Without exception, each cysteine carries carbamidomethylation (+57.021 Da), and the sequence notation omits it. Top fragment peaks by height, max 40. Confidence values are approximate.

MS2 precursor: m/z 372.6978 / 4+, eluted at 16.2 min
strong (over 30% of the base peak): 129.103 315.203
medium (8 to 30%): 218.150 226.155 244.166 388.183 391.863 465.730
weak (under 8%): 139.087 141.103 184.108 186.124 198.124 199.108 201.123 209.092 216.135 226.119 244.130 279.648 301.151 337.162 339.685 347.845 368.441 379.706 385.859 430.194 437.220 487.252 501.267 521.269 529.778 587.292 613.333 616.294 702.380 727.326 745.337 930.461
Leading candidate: DKGKEDLSKGDPKA (99%)
Modifications: none
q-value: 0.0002
Taxon: Trichoplusia ni
Precursor neutral mass: 1486.762 Da
Order not shown by the fragments: D1-K2, K4-E5, K13-A14
Assignments: y3 315.203, y2 218.150, int(SKGD) 388.183, b11(3+) 391.863, y2-NH3 201.123, b2-H2O 226.119, b9(2+) 501.267, b3 301.151, b11(2+) 587.292, a2 216.135, b6(2+) 337.162, y5 487.252, int(GKED) 430.194, parent-NH3(4+) 368.441, b10(2+) 529.778, b10-NH3(2+) 521.269, b2 244.130, b8(2+) 437.220, b5(2+) 279.648, y7 702.380

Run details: Sample organism: Trichoplusia ni. The sample: strain: High Five cells; material: purified recombinant human UBR4/KCMF1/CALM1 complex with copurified insect proteins; extract: HisTrap affinity and size-exclusion purification. Proteolysis was carried out with Asp-N. Which instrument and fragmentation? Orbitrap Exploris 480 and HCD.